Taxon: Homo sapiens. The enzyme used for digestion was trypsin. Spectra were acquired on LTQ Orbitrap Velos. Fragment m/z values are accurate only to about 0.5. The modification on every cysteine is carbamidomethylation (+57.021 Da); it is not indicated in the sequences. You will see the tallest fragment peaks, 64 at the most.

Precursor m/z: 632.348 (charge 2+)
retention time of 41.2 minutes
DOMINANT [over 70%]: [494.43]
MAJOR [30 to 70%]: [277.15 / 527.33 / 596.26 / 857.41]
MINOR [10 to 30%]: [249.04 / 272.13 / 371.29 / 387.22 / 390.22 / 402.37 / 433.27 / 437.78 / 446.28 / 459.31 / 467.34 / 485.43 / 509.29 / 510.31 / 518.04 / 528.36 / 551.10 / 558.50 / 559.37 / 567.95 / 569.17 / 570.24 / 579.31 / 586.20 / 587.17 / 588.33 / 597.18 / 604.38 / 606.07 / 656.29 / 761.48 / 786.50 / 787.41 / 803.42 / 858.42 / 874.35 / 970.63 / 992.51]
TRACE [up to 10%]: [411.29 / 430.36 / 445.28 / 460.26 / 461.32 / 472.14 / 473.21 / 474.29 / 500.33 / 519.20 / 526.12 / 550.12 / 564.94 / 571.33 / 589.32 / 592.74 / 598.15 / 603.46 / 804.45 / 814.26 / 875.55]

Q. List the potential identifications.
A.
1. FEIAFEVRPR (prob. 99%)

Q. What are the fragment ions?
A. 249.04 (a2) | 272.13 (y2) | 277.15 (b2) | 390.22 (b3) | 402.37 (y6^2) | 411.29 (y3-17) | 433.27 (a4) | 437.78 (y7^2) | 461.32 (b4) | 494.43 (y8^2) | 509.29 (y4-18) | 527.33 (y4) | 528.36 (y4 iso1) | 656.29 (y5) | 803.42 (y6) | 804.45 (y6 iso1) | 857.41 (y7-17) | 858.42 (y7-17 iso1) | 874.35 (y7) | 875.55 (y7 iso1) | 992.51 (b8)

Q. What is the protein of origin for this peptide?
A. Laminin subunit alpha-4 (LAMA4, Q16363), residues 1670 to 1679.

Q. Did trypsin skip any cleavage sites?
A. The peptide contains none.

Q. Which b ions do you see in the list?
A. b2, b3, b4 and b8.

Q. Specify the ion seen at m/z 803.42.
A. m/z 803.42: y6, the last 6 residues (FEVRPR), charge 1+.